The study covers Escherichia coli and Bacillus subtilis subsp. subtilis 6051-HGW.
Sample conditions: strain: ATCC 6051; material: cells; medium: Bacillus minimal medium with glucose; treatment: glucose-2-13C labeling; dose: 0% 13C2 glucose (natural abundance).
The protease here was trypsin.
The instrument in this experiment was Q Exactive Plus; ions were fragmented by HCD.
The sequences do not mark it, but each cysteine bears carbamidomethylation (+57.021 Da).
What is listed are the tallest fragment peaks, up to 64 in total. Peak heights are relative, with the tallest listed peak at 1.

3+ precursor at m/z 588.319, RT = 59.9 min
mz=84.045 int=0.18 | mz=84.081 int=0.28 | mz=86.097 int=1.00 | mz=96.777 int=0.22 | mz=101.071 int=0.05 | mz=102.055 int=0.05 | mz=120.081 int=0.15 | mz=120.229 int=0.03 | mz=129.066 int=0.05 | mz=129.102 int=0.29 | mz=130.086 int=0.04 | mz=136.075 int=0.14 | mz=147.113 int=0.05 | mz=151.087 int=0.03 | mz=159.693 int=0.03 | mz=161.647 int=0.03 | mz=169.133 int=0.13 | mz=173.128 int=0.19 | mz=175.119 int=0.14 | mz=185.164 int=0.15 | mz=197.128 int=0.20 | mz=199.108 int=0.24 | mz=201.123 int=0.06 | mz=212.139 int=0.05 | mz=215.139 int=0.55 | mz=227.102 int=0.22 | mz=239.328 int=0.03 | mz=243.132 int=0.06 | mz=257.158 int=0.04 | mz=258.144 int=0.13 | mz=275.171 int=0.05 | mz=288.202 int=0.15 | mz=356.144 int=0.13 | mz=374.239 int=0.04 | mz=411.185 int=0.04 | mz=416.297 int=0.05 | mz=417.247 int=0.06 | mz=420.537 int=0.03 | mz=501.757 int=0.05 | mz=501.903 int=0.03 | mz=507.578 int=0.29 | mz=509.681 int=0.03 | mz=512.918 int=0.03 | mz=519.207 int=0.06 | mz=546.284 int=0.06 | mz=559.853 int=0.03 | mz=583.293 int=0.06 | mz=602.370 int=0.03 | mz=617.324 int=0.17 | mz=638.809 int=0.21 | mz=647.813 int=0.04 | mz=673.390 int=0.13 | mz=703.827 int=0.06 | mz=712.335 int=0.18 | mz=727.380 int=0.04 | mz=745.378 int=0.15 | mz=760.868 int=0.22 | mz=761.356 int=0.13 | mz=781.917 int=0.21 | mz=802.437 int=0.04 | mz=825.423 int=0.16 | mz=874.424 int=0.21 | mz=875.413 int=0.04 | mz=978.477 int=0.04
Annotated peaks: 147.11 = y1 +K, 275.17 = y2 +Q, 374.24 = y3 +V, 781.92 = y14^2, 201.12 = b2 +IS, 258.14 = b3 +G, 129.10 = y1-H2O, 130.09 = y1-NH3, 761.36 = b7-NH3, 501.76 = b9-H2O^2, 173.13 = a2, 84.05 = imm(E-H2O), 84.08 = imm(K-NH3), 86.10 = imm(L/I), 101.07 = imm(Q), 102.06 = imm(E), 136.08 = imm(Y)
ID: ISGSNRYELAANIVQK (confident, 99%)
Mods: none | Elemental formula: C76H127N23O25 | Calculated monoisotopic mass: 1761.9373 Da | Matched intensity: 37% | Cleavages seen: 5 of 15 | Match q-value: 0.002 | Source protein: N-acetylmuramoyl-L-alanine amidase LytC (lytC, Q02114) | Location: 224-239 | Species: Bacillus subtilis
Apparently also in the isolation window: EIPEEYKEQAEELR (3+), giving 175.12 = y1, 243.13 = b2, 288.20 = y2, 417.25 = y3, 546.28 = y4, 617.32 = y5, 745.38 = y6, 874.42 = y7